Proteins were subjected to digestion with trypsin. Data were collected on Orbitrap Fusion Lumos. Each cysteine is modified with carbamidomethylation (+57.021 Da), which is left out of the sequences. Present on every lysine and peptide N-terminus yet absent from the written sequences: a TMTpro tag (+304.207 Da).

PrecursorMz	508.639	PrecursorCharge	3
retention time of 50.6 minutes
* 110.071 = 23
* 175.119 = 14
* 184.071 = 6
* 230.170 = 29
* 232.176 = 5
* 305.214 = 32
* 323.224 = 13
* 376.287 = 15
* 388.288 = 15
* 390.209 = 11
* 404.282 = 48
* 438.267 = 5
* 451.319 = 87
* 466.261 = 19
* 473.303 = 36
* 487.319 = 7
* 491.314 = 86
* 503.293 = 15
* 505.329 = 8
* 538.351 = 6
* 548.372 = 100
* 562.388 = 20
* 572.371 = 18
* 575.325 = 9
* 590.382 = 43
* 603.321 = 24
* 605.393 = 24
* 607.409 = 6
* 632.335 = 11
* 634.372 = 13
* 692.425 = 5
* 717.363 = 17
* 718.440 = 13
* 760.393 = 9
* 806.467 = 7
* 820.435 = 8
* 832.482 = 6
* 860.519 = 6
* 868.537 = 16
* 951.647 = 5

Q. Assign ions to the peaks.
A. {"305.214": "tag ion", "376.287": "a1", "404.282": "b1", "451.319": "y1", "473.303": "b2-H2O", "491.314": "b2", "548.372": "y2", "562.388": "a3", "572.371": "b3-H2O", "590.382": "b3", "605.393": "y3", "692.425": "y4", "718.440": "b4", "806.467": "y6", "832.482": "b6"}

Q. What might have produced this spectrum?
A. VSVQGGSGPK
Probability: 99%
Competing matches: none

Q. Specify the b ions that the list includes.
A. b1, b2, b3, b4 and b6.

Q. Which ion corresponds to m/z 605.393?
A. m/z 605.393 corresponds to y3, i.e. the last 3 residues (GPK), charge 1+.